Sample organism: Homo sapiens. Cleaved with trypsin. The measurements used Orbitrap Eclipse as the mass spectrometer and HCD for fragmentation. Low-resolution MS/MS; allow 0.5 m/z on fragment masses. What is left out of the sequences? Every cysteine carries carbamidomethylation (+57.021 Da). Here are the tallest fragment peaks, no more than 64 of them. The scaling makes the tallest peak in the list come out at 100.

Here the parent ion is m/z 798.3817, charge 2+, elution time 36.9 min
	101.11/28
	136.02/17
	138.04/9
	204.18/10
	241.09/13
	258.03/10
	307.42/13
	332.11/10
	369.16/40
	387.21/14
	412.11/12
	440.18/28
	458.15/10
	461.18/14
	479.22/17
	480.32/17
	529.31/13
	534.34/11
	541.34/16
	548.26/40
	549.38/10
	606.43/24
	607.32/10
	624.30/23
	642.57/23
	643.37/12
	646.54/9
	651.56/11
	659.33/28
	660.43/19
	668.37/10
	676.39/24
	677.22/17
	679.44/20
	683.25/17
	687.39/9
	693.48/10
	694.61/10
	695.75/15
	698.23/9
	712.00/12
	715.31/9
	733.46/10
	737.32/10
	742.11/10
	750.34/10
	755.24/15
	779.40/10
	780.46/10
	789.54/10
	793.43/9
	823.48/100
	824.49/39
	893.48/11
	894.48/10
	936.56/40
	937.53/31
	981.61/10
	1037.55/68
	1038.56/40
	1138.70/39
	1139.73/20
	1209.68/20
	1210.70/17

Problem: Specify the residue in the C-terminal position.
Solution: Residue: lysine (K).

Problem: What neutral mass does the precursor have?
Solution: Multiplying (m/z − 1.00728) by 2 gives a neutral mass of 1594.749 Da.

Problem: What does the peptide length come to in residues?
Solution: It contains 14 residues.

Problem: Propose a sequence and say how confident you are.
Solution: EEQATTIFQSEQGK, probability 0.99

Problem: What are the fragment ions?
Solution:
y7 823.48
y9 1037.55
y8 936.56
y9 isotope 1038.56
b3-H2O 369.16
y5 548.26
y7 isotope 824.49
y10 1138.70
b4-H2O 440.18
y6-NH3 659.33
y6 676.39
y10 isotope 1139.73
y11 1209.68
y11 isotope 1210.70
b5-H2O 541.34
y4 461.18
b3 387.21
b2-H2O 241.09
b4 458.15
y3 332.11
y5 isotope 549.38
y2 204.18
prec-H2O++ 789.54